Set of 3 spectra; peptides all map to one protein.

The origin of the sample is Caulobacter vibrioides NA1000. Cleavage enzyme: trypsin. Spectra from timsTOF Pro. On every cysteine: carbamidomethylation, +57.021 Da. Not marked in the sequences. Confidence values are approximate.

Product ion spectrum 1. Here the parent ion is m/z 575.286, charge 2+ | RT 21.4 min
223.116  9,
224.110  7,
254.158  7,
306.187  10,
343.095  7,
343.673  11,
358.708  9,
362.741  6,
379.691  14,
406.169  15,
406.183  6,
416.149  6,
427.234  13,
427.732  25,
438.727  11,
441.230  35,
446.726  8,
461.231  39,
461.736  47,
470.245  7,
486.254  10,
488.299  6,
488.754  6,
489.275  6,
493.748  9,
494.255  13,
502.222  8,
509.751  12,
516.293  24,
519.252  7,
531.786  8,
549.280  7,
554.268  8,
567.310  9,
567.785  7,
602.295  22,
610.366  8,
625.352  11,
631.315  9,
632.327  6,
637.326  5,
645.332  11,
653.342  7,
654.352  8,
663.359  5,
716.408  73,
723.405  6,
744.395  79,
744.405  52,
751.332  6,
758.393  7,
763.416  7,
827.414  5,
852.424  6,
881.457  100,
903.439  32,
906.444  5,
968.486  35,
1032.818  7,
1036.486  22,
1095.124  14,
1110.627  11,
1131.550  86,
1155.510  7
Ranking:
* IDYRPVHSY - 0.99
Annotated peaks: y3 406.169, y5 602.295, y6 758.393, y7 2+ 461.231, y8 1036.486, b5 645.332, b6 744.405, b7 881.457, b7 2+ 441.230, b8 968.486, y7-H2O 903.439, a6 716.408, int(YRPV) 516.293

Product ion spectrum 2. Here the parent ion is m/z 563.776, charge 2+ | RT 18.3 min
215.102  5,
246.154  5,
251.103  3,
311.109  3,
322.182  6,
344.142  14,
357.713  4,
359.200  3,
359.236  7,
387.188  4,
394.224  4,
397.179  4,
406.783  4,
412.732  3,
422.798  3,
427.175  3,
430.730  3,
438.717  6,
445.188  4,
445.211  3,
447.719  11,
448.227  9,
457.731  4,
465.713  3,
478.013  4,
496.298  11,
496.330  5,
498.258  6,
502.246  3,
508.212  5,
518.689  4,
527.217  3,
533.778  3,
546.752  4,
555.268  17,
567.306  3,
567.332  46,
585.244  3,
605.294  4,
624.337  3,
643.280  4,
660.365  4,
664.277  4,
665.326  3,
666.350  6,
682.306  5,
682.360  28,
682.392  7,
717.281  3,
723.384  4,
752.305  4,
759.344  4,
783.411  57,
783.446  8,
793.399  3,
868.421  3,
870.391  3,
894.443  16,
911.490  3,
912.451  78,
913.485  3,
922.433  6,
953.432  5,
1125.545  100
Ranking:
* DVQ(deam)TDAHLAR - 0.99
Annotated peaks: y2 246.154, y3 359.236, y4 496.298, y5 567.332, y6 682.360, y7 783.411, y8 912.451, b2 215.102, b3 344.142, b4 445.188, y6-NH3 665.326, y8-H2O 894.443, y8-H2O 2+ 447.719, b4-H2O 427.175, precursor-NH3 2+ 555.268

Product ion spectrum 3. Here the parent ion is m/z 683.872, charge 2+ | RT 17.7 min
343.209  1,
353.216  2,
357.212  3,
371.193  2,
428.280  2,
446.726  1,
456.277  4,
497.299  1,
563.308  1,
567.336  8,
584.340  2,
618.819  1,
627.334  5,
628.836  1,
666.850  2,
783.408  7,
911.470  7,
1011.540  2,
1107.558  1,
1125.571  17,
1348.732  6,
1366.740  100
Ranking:
* LKDVQTDAHLAR - 0.99
Annotated peaks: y5 567.336, y7 783.408, y8 911.470, y10 1125.571, y11 2+ 627.334, b3 357.212, b4 456.277, b5 584.340, y10-H2O 1107.558, y11-NH3 2+ 618.819, precursor 1366.740

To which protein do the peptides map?
Succinate dehydrogenase flavoprotein subunit (CCNA_03642, A0A0H3CCQ9).

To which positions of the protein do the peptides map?
LKDVQTDAHLAR (433-444), DVQTDAHLAR (435-444), IDYRPVHSY (571-579).

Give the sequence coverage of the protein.
They cover 21 of 595 residues (4%).